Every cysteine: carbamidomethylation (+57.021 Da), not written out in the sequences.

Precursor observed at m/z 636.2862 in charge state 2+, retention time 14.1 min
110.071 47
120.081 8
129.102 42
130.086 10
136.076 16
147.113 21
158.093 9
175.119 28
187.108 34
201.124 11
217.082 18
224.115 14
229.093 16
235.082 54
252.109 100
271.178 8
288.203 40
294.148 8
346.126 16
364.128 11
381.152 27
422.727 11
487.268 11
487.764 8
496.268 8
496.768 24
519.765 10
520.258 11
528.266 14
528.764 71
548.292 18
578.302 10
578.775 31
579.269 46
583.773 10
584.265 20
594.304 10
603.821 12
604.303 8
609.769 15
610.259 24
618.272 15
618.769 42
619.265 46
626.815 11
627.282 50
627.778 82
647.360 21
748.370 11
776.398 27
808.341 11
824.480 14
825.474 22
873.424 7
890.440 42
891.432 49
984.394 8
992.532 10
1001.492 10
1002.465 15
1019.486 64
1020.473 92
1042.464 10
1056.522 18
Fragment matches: y1 +R at 175.119; y2 +L at 288.203; y4 +ME at 548.292; y5 +V at 647.360; y6 +E at 776.398; y7 +N[Deamidated] at 891.432; y8 +E at 1020.473; y9++ +H at 579.269; b2 +NH at 252.109; b3 +E at 381.152; y1-NH3 at 158.093; y2-NH3 at 271.178; y7-H2O at 873.424; y8-H2O at 1002.465; b2-NH3 at 235.082; b3-NH3 at 364.128; a2 at 224.115; p-H2O++ at 627.282; p-NH3++ at 627.778; immonium H at 110.071
Likeliest peptide: NHEN[Deamidated]EVMELR (very likely); NHENEVMELR at M+1 (long shot)
The extra dalton could be deamidation or an isotope peak.
Mods: deamidation on N4; Elemental formula: C51H82N16O20S; Calculated monoisotopic mass: 1270.5612 Da; Mass error: -2.6 ppm; Share of listed intensity explained: 47%; Cleavages seen: 8 of 9; Stretches of unproven order: M7-E8

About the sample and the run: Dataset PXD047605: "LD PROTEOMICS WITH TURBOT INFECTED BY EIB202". Derived from Scophthalmus maximus. Conditions of this sample: material: liver lipid droplets; time: 48 hours post-injection; treatment: PBS injection (control). Proteins were subjected to digestion with trypsin. Tandem mass spectra were obtained on Q Exactive HF by means of HCD fragmentation.